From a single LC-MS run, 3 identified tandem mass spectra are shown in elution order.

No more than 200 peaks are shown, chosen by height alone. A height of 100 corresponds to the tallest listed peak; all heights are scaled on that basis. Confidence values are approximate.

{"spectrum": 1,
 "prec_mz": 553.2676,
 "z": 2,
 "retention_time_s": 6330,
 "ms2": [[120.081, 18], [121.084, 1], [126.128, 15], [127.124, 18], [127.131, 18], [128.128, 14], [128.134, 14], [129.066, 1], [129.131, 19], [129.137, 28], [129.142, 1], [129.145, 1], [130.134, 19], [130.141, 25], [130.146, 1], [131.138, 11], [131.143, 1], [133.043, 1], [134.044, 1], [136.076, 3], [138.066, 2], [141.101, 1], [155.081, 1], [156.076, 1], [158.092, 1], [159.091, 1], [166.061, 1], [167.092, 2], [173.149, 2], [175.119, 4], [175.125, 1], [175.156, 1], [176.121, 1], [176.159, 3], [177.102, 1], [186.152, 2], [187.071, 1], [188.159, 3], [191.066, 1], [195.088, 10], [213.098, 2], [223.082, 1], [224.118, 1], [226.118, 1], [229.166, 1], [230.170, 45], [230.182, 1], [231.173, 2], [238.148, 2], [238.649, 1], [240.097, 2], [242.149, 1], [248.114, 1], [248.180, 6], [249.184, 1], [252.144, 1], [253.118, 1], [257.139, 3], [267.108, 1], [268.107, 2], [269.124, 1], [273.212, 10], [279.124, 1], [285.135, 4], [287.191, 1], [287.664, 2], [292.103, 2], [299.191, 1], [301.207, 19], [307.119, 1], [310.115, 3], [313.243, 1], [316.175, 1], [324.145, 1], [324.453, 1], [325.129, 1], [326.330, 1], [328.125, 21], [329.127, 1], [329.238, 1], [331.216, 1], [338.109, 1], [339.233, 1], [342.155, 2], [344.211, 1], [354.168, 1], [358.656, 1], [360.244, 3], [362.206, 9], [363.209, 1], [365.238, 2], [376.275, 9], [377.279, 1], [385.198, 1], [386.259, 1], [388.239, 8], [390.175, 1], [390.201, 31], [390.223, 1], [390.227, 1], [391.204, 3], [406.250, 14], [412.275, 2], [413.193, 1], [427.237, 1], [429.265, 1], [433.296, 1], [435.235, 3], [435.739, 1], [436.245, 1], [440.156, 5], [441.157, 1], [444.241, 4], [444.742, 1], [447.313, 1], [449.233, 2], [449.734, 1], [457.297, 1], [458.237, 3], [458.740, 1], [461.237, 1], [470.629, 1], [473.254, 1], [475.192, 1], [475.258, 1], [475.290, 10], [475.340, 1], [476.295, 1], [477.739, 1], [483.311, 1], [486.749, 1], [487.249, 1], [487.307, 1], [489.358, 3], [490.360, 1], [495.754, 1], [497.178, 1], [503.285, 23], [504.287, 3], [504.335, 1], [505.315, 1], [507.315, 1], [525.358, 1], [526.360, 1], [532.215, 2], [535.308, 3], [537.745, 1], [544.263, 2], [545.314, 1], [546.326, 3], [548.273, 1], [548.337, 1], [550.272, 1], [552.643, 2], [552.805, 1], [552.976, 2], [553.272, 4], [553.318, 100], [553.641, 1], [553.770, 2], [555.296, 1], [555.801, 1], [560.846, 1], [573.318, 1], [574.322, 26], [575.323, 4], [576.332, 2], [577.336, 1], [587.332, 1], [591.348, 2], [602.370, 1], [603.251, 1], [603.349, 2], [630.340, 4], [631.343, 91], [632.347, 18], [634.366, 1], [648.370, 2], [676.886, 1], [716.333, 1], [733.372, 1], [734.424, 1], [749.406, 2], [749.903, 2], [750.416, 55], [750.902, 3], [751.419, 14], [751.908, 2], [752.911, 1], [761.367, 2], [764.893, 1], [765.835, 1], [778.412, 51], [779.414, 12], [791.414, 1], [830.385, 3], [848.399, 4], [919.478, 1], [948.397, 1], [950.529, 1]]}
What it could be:
* (+229.16)-C(+57.02)IAGFHGD (firm, 98%)
Modified residues: a TMT 6/10/11-plex tag on the N-terminus and carbamidomethylation on C1
Matched intensity: 69%
Organism: Homo sapiens
Stretches of unproven order: none
Identified fragments:
m/z 120.081: imm(F)
m/z 121.084: imm(F) 13C
m/z 126.128: reporter ion
m/z 127.124: reporter ion
m/z 127.131: reporter ion
m/z 128.128: reporter ion
m/z 128.134: reporter ion
m/z 129.066: internal AG
m/z 129.131: reporter ion
m/z 129.137: reporter ion
m/z 129.142: reporter ion
m/z 129.145: reporter ion
m/z 130.134: reporter ion
m/z 130.141: reporter ion
m/z 130.146: reporter ion
m/z 131.138: reporter ion
m/z 131.143: reporter ion
m/z 133.043: imm(C(cam))
m/z 134.044: y1
m/z 167.092: internal HG-CO
m/z 191.066: y2
m/z 195.088: internal HG
m/z 230.170: whole tag
m/z 231.173: whole tag 13C
m/z 242.149: internal IAG
m/z 257.139: internal FH-CO
m/z 285.135: internal FH
m/z 310.115: y3-H2O
m/z 328.125: y3
m/z 329.127: y3 13C
m/z 342.155: internal GFH
m/z 362.206: a1
m/z 363.209: a1 13C
m/z 390.201: b1
m/z 391.204: b1 13C
m/z 413.193: internal AGFH
m/z 449.233: b6-H2O²⁺
m/z 449.734: b6-H2O²⁺ 13C
m/z 458.237: b6²⁺
m/z 458.740: b6²⁺ 13C
m/z 475.192: y4
m/z 475.290: a2
m/z 476.295: a2 13C
m/z 477.739: b7-H2O²⁺
m/z 486.749: b7²⁺
m/z 487.249: b7²⁺ 13C
m/z 503.285: b2
m/z 504.287: b2 13C
m/z 532.215: y5
m/z 544.263: prec-H2O²⁺
m/z 546.326: a3
m/z 553.272: prec²⁺
m/z 553.770: prec²⁺ 13C
m/z 574.322: b3
m/z 575.323: b3 13C
m/z 576.332: b3 13C2
m/z 577.336: b3 13C3
m/z 603.251: y6
m/z 603.349: a4
m/z 631.343: b4
m/z 632.347: b4 13C
m/z 716.333: y7
m/z 750.416: a5
m/z 751.419: a5 13C
m/z 778.412: b5
m/z 779.414: b5 13C

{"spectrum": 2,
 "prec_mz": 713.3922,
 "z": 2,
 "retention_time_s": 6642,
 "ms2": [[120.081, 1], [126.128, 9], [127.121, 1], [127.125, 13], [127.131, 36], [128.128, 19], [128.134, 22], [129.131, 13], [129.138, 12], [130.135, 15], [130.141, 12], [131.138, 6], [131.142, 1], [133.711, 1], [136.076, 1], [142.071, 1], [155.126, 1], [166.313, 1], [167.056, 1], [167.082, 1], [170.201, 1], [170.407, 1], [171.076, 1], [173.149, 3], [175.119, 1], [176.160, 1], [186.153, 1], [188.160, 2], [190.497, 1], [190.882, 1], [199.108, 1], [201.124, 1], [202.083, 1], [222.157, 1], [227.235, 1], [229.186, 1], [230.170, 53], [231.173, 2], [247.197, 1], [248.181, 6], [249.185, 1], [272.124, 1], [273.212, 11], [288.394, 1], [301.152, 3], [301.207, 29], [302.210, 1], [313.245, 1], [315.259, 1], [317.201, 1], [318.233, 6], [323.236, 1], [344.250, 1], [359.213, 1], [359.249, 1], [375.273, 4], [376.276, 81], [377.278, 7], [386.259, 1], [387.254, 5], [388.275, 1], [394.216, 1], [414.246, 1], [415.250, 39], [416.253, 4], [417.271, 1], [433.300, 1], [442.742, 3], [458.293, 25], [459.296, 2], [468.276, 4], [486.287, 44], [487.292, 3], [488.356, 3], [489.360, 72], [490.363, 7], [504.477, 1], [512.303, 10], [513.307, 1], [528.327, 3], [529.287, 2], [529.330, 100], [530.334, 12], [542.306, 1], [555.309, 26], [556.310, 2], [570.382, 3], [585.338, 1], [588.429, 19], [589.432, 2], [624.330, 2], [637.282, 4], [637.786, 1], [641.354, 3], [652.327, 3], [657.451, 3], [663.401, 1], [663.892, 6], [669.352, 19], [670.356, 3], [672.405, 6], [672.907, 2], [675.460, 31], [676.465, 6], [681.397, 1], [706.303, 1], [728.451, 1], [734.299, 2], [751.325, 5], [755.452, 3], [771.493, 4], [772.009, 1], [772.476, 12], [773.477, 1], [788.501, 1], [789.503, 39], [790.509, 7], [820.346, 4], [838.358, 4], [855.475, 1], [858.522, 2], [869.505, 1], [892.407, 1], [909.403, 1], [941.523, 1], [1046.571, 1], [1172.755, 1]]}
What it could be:
* (+229.16)-ANAC(+47.98)NSVIK(+229.16) (good, 90%)
Modified residues: a TMT 6/10/11-plex tag on the N-terminus, trioxidation on C4 and a TMT 6/10/11-plex tag on K9
Matched intensity: 71%
Organism: Homo sapiens
Stretches of unproven order: none
Identified fragments:
m/z 126.128: reporter ion
m/z 127.121: reporter ion
m/z 127.125: reporter ion
m/z 127.131: reporter ion
m/z 128.128: reporter ion
m/z 128.134: reporter ion
m/z 129.131: reporter ion
m/z 129.138: reporter ion
m/z 130.135: reporter ion
m/z 130.141: reporter ion
m/z 131.138: reporter ion
m/z 131.142: reporter ion
m/z 202.083: internal NS
m/z 230.170: whole tag
m/z 231.173: whole tag 13C
m/z 273.212: a1
m/z 301.152: internal NSV
m/z 301.207: b1
m/z 302.210: b1 13C
m/z 359.249: y1-NH3
m/z 376.276: y1
m/z 377.278: y1 13C
m/z 387.254: a2
m/z 415.250: b2
m/z 416.253: b2 13C
m/z 458.293: a3
m/z 459.296: a3 13C
m/z 468.276: b3-H2O
m/z 486.287: b3
m/z 487.292: b3 13C
m/z 489.360: y2
m/z 490.363: y2 13C
m/z 588.429: y3
m/z 589.432: y3 13C
m/z 637.282: b4
m/z 657.451: y4-H2O
m/z 675.460: y4
m/z 676.465: y4 13C
m/z 734.299: b5-NH3
m/z 751.325: b5
m/z 771.493: y5-H2O
m/z 772.476: y5-NH3
m/z 773.477: y5-NH3 13C
m/z 789.503: y5
m/z 790.509: y5 13C
m/z 820.346: b6-H2O
m/z 838.358: b6

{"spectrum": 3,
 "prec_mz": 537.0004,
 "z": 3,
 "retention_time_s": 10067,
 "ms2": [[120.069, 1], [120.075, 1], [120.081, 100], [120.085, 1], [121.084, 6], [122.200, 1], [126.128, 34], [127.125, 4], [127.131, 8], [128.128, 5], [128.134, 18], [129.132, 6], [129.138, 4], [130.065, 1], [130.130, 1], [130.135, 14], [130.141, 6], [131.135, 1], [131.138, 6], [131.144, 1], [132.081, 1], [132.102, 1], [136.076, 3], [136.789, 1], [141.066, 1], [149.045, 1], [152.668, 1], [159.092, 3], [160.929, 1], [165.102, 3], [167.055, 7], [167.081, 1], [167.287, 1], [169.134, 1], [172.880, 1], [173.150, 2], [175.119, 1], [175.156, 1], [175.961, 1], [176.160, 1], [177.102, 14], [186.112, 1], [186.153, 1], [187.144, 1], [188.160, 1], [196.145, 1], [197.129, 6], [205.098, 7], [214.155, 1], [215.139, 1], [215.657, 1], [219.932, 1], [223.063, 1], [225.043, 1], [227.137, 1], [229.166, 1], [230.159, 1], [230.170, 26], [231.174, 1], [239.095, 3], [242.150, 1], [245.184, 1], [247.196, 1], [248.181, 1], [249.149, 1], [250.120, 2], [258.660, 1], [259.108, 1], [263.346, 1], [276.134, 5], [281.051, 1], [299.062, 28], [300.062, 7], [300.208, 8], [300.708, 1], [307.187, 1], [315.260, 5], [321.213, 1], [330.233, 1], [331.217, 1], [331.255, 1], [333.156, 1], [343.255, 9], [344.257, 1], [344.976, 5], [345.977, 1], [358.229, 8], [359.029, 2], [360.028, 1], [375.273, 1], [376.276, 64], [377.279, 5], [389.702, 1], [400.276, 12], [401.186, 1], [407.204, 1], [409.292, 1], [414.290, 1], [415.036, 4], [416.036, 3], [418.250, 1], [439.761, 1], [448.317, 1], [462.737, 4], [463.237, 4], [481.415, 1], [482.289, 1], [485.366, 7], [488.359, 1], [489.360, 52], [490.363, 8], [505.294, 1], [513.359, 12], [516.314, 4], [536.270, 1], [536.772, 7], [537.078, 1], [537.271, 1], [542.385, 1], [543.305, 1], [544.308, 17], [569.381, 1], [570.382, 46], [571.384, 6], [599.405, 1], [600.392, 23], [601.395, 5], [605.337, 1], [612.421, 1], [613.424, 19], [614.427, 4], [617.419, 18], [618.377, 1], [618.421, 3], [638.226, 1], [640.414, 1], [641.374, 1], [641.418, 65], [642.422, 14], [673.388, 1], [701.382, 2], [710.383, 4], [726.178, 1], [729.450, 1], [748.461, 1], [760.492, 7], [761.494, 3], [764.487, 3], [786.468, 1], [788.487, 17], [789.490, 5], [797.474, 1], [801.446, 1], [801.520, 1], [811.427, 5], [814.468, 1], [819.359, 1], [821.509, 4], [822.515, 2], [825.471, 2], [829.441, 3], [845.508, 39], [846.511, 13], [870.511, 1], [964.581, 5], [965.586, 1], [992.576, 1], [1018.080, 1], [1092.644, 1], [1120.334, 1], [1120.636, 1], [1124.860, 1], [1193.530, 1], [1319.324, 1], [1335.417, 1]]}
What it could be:
* (+229.16)-LGLGAFGFQLK(+229.16) (firm, 99%)
Modified residues: a TMT 6/10/11-plex tag on the N-terminus and a TMT 6/10/11-plex tag on K11
Matched intensity: 77%
Organism: Homo sapiens
Stretches of unproven order: none
Identified fragments:
m/z 120.081: imm(F)
m/z 121.084: imm(F) 13C
m/z 126.128: reporter ion
m/z 127.125: reporter ion
m/z 127.131: reporter ion
m/z 128.128: reporter ion
m/z 128.134: reporter ion
m/z 129.132: reporter ion
m/z 129.138: reporter ion
m/z 130.130: reporter ion
m/z 130.135: reporter ion
m/z 130.141: reporter ion
m/z 131.135: reporter ion
m/z 131.138: reporter ion
m/z 131.144: reporter ion
m/z 177.102: internal FG-CO
m/z 205.098: internal FG
m/z 214.155: internal QL-CO
m/z 230.170: whole tag
m/z 231.174: whole tag 13C
m/z 242.150: internal QL
m/z 245.184: y2²⁺
m/z 276.134: internal FQ
m/z 315.260: a1
m/z 333.156: internal GFQ
m/z 343.255: b1
m/z 344.257: b1 13C
m/z 376.276: y1
m/z 377.279: y1 13C
m/z 400.276: b2
m/z 485.366: a3
m/z 489.360: y2
m/z 490.363: y2 13C
m/z 513.359: b3
m/z 542.385: a4
m/z 570.382: b4
m/z 571.384: b4 13C
m/z 599.405: y3-H2O
m/z 600.392: y3-NH3
m/z 601.395: y3-NH3 13C
m/z 613.424: a5
m/z 614.427: a5 13C
m/z 617.419: y3
m/z 618.421: y3 13C
m/z 641.418: b5
m/z 642.422: b5 13C
m/z 760.492: a6
m/z 761.494: a6 13C
m/z 764.487: y4
m/z 788.487: b6
m/z 789.490: b6 13C
m/z 821.509: y5
m/z 822.515: y5 13C
m/z 845.508: b7
m/z 846.511: b7 13C
m/z 964.581: a8
m/z 965.586: a8 13C
m/z 992.576: b8
m/z 1092.644: a9
m/z 1120.636: b9

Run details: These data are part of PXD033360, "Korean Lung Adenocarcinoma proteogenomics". The biological source of the sample is Homo sapiens. Sample details: material: lung tissue; clinical group: never-smoker lung adenocarcinoma without EGFR or ALK alteration; extract: tryptic peptides, high-pH reversed-phase fraction, global proteome; fraction: 10. The peptides result from digestion with trypsin. Mass spectrometer Q Exactive, fragmentation HCD.